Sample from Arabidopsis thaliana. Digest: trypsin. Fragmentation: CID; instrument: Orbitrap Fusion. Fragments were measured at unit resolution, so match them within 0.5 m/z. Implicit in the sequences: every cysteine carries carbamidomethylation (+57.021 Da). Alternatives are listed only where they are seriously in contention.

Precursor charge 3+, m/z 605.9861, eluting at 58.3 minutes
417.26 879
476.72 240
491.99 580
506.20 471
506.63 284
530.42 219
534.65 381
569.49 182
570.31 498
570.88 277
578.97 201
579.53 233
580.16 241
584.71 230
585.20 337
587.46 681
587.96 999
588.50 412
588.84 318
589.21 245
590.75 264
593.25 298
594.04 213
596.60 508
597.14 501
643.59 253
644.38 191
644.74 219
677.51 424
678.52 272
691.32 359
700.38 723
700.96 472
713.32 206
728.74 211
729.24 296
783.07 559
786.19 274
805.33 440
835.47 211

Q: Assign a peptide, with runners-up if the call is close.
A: SRLSYEQFGAFLGNVK [confident]

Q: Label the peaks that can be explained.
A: y4+ at 417.26, y9++ at 476.72, b8++ at 506.20, y5+ at 530.42, b9++ at 534.65, b10++ at 570.31, y6+ at 677.51, b12++ at 700.38, b13++ at 729.24, b14++ at 786.19, y8+ at 805.33, b15++ at 835.47

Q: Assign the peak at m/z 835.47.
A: The identity of the m/z 835.47 peak is b15++: the first 15 residues (SRLSYEQFGAFLGNV), charge 2+.

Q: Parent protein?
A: Uncharacterized protein At4g15545 (At4g15545, Q93W28), residues 282 to 297; the same sequence is also encoded elsewhere (other genes: 2).